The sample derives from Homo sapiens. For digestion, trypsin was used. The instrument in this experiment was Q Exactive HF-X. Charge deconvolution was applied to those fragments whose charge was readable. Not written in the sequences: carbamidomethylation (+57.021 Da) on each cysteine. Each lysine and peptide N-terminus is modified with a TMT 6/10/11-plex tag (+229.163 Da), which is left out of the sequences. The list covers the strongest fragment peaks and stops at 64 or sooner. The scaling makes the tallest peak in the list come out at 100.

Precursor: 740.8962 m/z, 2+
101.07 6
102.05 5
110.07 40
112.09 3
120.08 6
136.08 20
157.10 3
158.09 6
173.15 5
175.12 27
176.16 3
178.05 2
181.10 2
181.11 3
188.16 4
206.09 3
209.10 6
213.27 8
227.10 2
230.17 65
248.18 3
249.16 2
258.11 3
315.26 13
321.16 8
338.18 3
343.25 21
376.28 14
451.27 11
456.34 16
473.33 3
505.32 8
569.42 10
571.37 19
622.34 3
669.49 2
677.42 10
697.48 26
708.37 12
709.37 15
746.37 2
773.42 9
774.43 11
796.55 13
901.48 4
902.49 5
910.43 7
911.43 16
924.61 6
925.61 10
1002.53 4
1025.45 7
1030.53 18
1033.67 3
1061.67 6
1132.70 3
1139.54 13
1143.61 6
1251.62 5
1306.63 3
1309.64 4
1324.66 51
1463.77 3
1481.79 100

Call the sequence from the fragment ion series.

The 2+ precursor ion, m/z 740.8962, has neutral mass 1479.778 Da.

y-ion ladder, read starting at the C-terminus, from H2O plus a proton (19.018):
y1 175.12: +156.10 = R
y2 338.18: +163.06 = Y
y3 451.27: +113.09 = L/I
y5 708.37: +257.10 = tentatively A + W, or C(+57.02) + P, or E + Q, order unknown
y7 910.43: +202.06 = tentatively A + M, or D + S, order unknown
y8 1025.45: +115.02 = D
Step from the final y ion to the whole peptide (MH+): 455.34 = maybe L/I + L/I, after taking off the terminal +229.16

b ladder, read from the N-terminal end, beginning with a proton (1.007):
b1 343.25: +342.24 = L/I with the terminal +229.16
b2 456.34: +113.09 = L/I
b3 571.37: +115.03 = D
b5 773.42: +202.05 = tentatively D + S, order unknown
b6 901.48: +128.06 = Q
b7 1030.53: +129.05 = E
b8 1143.61: +113.08 = L/I
Mass difference, last b ion to MH+ minus H2O: 319.16 = tentatively R + Y, order unknown

These singly charged ions give only part of the sequence: LLD[202.05]QELYR. I and L are not distinguished.

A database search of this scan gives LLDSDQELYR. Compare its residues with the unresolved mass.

The gap of 202.05 is SD, calculated 202.059.
Its calculated mass is 1479.777 Da, and the precursor gives 1479.778.

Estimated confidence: 0.99
Fragment ions:
ion	m/z
immonium Q	101.07
immonium E	102.05
immonium R-NH3	112.09
immonium Y	136.08
y1-NH3	158.09
y1	175.12
tag ion	230.17
a1	315.26
y2-NH3	321.16
y2	338.18
b1	343.25
y3	451.27
b2	456.34
b3	571.37
y5	708.37
b5	773.42
b6	901.48
b6+i	902.49
y7	910.43
a7	1002.53
y8	1025.45
b7	1030.53
b8	1143.61